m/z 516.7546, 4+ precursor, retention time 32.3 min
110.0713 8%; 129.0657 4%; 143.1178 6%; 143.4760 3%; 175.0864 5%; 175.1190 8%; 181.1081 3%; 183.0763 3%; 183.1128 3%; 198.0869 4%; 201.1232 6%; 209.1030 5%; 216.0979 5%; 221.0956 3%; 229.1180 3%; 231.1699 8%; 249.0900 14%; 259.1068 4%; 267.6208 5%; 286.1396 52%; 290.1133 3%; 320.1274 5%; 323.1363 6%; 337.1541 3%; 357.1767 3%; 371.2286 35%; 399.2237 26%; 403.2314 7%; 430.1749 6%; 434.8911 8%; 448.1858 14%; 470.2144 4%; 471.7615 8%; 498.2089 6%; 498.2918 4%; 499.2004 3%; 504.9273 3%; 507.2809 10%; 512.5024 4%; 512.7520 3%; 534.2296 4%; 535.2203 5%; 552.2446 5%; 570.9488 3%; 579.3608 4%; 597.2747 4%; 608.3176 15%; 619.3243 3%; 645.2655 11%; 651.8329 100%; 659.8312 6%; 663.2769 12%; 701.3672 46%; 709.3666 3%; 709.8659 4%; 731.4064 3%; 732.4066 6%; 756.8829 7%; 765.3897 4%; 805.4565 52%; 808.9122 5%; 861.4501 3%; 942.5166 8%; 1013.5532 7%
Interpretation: M(+15.99)TAQSQVSW(+15.99)AHPEYIKR
Certainty: probable
Alternative assignments: none in contention
Chemical formula: C90H138N26O28S; Monoisotopic mass: 2062.9895 Da; Error: -0.1 ppm; Explained intensity: 64%; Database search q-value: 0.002; Source protein: Zinc finger protein sdc-3 (sdc-3, P34706); Residues: 1964-1980; Organism: Caenorhabditis elegans; Measured neutral mass: 2062.989 Da
Peak annotations: [(651.8329, "y10(2+)"), (805.4565, "y6"), (701.3672, "y11(2+)"), (608.3176, "y9(2+)"), (249.0900, "b2"), (448.1858, "b4"), (663.2769, "b6"), (645.2655, "b6-H2O"), (507.2809, "y8(2+)"), (110.0713, "immonium H"), (175.1190, "y1"), (471.7615, "y7(2+)"), (434.8911, "y10(3+)"), (942.5166, "y7"), (756.8829, "y12-NH3(2+)"), (403.2314, "y6(2+)"), (1013.5532, "y8"), (498.2089, "int. SW(+15.99)AH"), (430.1749, "b4-H2O"), (209.1030, "int. AH"), (320.1274, "b3"), (535.2203, "b5"), (808.9122, "y13(2+)"), (216.0979, "int. QS"), (198.0869, "int. QS-H2O"), (765.3897, "y12(2+)"), (512.5024, "prec-NH3(4+)"), (579.3608, "y4"), (512.7520, "prec-NH3(4+)+i"), (181.1081, "int. AH-CO"), (290.1133, "int. SW(+15.99)"), (221.0956, "a2")]

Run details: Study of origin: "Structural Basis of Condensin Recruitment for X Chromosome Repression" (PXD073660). The analysed material came from Caenorhabditis elegans. The sample: treatment: BS3 cross-linking; dose: 0.5 mM BS3; extract: in-gel trypsin digest of cross-linked bands. Protein cleavage by trypsin. MS/MS acquired on Orbitrap Ascend.